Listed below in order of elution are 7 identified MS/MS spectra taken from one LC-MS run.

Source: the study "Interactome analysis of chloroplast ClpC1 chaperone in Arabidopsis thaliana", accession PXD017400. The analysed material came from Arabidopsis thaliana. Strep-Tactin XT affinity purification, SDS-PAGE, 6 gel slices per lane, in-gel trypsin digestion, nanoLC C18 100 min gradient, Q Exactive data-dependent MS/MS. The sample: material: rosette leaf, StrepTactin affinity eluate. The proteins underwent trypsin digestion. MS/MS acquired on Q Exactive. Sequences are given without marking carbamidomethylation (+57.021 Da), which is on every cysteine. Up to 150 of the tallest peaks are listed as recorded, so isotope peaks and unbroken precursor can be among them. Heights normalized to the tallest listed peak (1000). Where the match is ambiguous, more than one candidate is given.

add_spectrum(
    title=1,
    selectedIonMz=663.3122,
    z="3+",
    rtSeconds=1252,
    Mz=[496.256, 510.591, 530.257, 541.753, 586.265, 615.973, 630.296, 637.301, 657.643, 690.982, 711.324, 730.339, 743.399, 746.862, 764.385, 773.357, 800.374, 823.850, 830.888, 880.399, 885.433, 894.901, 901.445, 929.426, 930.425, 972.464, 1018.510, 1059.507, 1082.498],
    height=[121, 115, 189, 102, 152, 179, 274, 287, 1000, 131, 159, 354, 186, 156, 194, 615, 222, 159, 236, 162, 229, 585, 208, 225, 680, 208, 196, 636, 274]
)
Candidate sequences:
* KAEAEEAAESAKNYAYDK (firm)
Monoisotopic mass: 1986.9171 Da
Share of listed intensity explained: 69%
Labelled peaks: 530.257 [y9++] | 586.265 [y10-NH3++] | 630.296 [y11++] | 657.643 [parent-NH3+++] | 711.324 [b7-H2O] | 730.339 [y13++] | 746.862 [b14++] | 773.357 [y6] | 800.374 [b8] | 894.901 [y16++] | 901.445 [y7] | 929.426 [b9] | 930.425 [y17++] | 972.464 [y8] | 1059.507 [y9]

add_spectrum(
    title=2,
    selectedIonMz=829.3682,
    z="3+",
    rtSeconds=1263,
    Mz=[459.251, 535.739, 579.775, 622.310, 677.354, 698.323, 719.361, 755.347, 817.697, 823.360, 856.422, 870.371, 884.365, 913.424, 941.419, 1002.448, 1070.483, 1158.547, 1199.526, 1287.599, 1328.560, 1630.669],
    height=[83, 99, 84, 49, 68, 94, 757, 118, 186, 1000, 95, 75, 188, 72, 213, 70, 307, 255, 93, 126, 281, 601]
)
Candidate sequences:
* RPGGGSGEGWEEESTNHPYHFR (good)
Monoisotopic mass: 2485.0795 Da
Share of listed intensity explained: 92%
Labelled peaks: 459.251 [y3] | 535.739 [b11++] | 579.775 [y9++] | 622.310 [y4] | 698.323 [b8] | 719.361 [y5] | 755.347 [b9] | 823.360 [parent-H2O+++] | 856.422 [y6] | 884.365 [b17++] | 913.424 [a10] | 941.419 [b10] | 1070.483 [b11] | 1158.547 [y9] | 1199.526 [b12] | 1287.599 [y10] | 1328.560 [b13] | 1630.669 [b16]

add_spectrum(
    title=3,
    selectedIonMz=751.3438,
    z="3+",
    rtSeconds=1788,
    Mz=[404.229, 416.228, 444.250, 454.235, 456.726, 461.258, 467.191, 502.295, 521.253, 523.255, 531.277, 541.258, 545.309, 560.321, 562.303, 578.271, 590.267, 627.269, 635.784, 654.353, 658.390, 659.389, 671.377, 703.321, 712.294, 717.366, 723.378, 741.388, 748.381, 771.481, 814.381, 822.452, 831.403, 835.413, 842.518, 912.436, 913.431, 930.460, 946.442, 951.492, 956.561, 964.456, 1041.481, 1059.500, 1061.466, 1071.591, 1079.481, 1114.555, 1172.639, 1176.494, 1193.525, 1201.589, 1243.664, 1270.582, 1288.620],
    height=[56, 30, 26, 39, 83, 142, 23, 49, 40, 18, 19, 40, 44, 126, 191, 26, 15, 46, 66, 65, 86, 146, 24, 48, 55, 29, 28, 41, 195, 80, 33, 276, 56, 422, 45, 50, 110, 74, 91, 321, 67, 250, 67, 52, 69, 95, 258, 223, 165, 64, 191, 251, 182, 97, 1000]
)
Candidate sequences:
* QVKDSLSGDENDESWTGWAK (firm)
Monoisotopic mass: 2251.0029 Da
Share of listed intensity explained: 43%
Labelled peaks: 404.229 [y3] | 444.250 [KDSL internal] | 454.235 [b4-NH3] | 456.726 [b9-H2O++] | 461.258 [y4] | 521.253 [b10-H2O++] | 541.258 [b5-NH3] | 562.303 [y5] | 578.271 [b11-H2O++] | 635.784 [b12-H2O++] | 654.353 [b6-NH3] | 671.377 [b6] | 741.388 [b7-NH3] | 748.381 [y6] | 835.413 [y7] | 912.436 [b9-H2O] | 913.431 [b9-NH3] | 930.460 [b9] | 946.442 [y8-H2O] | 964.456 [y8] | 1041.481 [b10-H2O] | 1059.500 [b10] | 1061.466 [y9-H2O] | 1079.481 [y9] | 1176.494 [y10-NH3] | 1193.525 [y10]

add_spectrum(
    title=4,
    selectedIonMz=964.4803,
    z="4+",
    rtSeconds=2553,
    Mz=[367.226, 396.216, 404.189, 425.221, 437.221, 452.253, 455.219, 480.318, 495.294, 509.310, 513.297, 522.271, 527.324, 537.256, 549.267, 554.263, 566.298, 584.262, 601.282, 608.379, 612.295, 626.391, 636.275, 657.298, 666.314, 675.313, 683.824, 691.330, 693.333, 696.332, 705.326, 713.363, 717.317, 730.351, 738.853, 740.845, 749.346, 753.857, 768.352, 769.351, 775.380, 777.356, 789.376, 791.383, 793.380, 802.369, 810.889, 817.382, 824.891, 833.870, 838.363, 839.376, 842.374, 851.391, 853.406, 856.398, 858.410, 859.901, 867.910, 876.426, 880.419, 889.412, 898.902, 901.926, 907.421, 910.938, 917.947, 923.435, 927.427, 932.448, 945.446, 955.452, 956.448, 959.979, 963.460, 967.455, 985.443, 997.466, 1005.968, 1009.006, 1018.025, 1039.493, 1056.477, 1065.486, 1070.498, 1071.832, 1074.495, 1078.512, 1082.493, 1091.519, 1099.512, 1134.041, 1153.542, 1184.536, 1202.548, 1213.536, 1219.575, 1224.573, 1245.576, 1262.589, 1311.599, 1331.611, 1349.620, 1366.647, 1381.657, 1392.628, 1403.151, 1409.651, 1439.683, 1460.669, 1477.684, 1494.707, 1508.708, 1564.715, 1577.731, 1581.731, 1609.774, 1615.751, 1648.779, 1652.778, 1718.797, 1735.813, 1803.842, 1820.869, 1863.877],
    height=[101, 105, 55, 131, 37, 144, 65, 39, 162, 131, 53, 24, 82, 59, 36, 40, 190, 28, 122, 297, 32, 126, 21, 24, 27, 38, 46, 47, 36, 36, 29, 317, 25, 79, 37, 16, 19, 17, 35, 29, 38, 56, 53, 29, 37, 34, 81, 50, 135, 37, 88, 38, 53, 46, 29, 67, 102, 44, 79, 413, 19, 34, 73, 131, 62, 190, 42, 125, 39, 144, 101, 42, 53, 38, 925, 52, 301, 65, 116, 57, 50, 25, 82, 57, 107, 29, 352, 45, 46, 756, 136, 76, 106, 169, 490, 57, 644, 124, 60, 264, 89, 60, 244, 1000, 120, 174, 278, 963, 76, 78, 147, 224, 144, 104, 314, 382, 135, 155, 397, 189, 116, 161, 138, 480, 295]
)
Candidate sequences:
* LAQITVPVNNPGNYKDYFPAASQFQQSYFNGFTK (good)
Monoisotopic mass: 3853.8740 Da
Share of listed intensity explained: 49%
Labelled peaks: 452.253 [y4] | 509.310 [b5-H2O] | 522.271 [PVNNP internal] | 527.324 [b5] | 537.256 [y9-H2O++] | 549.267 [y5-NH3] | 554.263 [KDYF internal] | 566.298 [y5] | 601.282 [y10-H2O++] | 608.379 [b6-H2O] | 626.391 [b6] | 675.313 [y11-NH3++] | 683.824 [y11++] | 696.332 [y6-NH3] | 713.363 [y6] | 738.853 [y12-H2O++] | 791.383 [y13++] | 853.406 [y15-H2O++] | 858.410 [y7-H2O] | 876.426 [y7] | 901.926 [y16-H2O++] | 910.938 [y16++] | 945.446 [y8-H2O] | 959.979 [parent-H2O++++] | 1009.006 [b18-H2O++] | 1018.025 [b18++] | 1074.495 [y9-NH3] | 1091.519 [y9] | 1202.548 [y10-NH3] | 1219.575 [y10] | 1349.620 [y11-NH3] | 1366.647 [y11] | 1403.151 [y24++] | 1477.684 [y12-NH3] | 1494.707 [y12] | 1508.708 [y26-NH3++] | 1564.715 [y13-NH3] | 1581.731 [y13] | 1652.778 [y14] | 1803.842 [y16-NH3] | 1820.869 [y16]

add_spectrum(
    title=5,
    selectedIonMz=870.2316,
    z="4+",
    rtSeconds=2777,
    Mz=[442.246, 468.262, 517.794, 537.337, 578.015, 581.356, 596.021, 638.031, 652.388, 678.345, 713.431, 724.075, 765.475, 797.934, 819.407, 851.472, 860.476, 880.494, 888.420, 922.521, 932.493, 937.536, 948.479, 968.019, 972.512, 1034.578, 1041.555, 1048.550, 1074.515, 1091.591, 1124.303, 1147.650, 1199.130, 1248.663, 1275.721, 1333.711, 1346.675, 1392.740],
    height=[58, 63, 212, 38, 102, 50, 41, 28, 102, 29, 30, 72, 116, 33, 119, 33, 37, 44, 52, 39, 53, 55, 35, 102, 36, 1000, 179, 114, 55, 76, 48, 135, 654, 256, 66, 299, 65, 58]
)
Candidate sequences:
* VLQTITGVGLVSEVFSESKLDQLPGDIAIGHVR (good)
Monoisotopic mass: 3476.8879 Da
Share of listed intensity explained: 75%
Labelled peaks: 468.262 [y4] | 517.794 [y10++] | 537.337 [b5-H2O] | 581.356 [y5] | 652.388 [y6] | 713.431 [b7] | 765.475 [y7] | 851.472 [y16-NH3++] | 880.494 [y8] | 937.536 [y9] | 968.019 [y18++] | 1034.578 [y10] | 1041.555 [y19++] | 1147.650 [y11] | 1199.130 [y22++] | 1248.663 [y23++] | 1275.721 [y12] | 1333.711 [y25++]

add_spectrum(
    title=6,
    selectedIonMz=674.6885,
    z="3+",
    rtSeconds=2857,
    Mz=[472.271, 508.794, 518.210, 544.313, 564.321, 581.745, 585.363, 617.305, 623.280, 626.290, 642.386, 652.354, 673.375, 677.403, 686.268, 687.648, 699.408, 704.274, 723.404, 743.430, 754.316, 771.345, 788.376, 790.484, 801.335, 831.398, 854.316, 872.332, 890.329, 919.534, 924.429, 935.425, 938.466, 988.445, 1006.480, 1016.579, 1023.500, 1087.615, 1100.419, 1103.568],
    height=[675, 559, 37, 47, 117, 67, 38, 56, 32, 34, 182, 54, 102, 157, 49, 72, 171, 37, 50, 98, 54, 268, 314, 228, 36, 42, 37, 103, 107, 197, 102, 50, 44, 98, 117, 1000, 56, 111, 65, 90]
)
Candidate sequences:
* QNNIFNGFAPEILAQAFK (good)
Monoisotopic mass: 2021.0371 Da
Share of listed intensity explained: 56%
Species: Arabidopsis thaliana
Labelled peaks: 508.794 [y9++] | 544.313 [y10++] | 564.321 [y5] | 617.305 [b5] | 677.403 [y6] | 771.345 [b7-NH3] | 788.376 [b7] | 790.484 [y7] | 919.534 [y8] | 935.425 [b8] | 1006.480 [b9] | 1016.579 [y9] | 1087.615 [y10]

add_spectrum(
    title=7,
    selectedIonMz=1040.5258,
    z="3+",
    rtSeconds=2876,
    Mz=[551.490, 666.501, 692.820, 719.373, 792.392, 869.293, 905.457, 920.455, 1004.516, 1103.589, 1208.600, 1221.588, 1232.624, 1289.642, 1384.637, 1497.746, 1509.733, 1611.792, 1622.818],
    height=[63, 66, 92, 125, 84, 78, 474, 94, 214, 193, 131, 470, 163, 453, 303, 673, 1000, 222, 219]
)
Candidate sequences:
* HLAEVNQQVSDYIIGYGEVVWENSTLR (good)
Monoisotopic mass: 3118.5360 Da
Share of listed intensity explained: 89%
Labelled peaks: 692.820 [b12++] | 719.373 [y6] | 792.392 [b7] | 905.457 [y7] | 920.455 [b8] | 1004.516 [y8] | 1103.589 [y9] | 1221.588 [b11] | 1232.624 [y10] | 1289.642 [y11] | 1384.637 [b12] | 1497.746 [b13] | 1509.733 [y13] | 1622.818 [y14]